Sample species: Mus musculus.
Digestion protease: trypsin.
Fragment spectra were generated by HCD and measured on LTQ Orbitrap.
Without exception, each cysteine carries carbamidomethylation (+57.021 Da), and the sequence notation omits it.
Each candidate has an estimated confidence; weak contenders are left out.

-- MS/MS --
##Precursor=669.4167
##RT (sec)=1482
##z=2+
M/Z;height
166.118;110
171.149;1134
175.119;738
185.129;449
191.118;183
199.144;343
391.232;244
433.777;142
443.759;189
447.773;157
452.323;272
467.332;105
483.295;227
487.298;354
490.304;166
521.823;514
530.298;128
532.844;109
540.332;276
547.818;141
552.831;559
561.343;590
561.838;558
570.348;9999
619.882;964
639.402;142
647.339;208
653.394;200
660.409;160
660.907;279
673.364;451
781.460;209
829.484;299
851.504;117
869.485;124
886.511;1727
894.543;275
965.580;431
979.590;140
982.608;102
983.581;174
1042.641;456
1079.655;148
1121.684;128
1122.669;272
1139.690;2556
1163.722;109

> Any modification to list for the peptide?
Yes; dimethylation on K4 and dimethylation on K6.

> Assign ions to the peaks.
y1+ at 175.119, y4+ at 487.298, y6+ at 673.364, y7+ at 829.484, y8+ at 886.511, y8++ at 443.759, y9+ at 1042.641, y9++ at 521.823, y10+ at 1139.690, y10++ at 570.348, y11++ at 619.882, b2+ at 199.144, b4+ at 452.323, b9+ at 979.590, b9++ at 490.304, b11+ at 1163.722, y8-NH3+ at 869.485, y10-H2O+ at 1121.684, y10-NH3+ at 1122.669, y10-H2O++ at 561.343, y10-NH3++ at 561.838, a2+ at 171.149, precursor-H2O++ at 660.409, precursor-NH3++ at 660.907, int. IA at 185.129, int. PK[+28.0313]GK[+28.0313] at 467.332, int. PK[+28.0313]GK[+28.0313]GE at 653.394

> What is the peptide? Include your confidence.
VVPK[+28.0313]GK[+28.0313]GEQIAR (probable, 90%)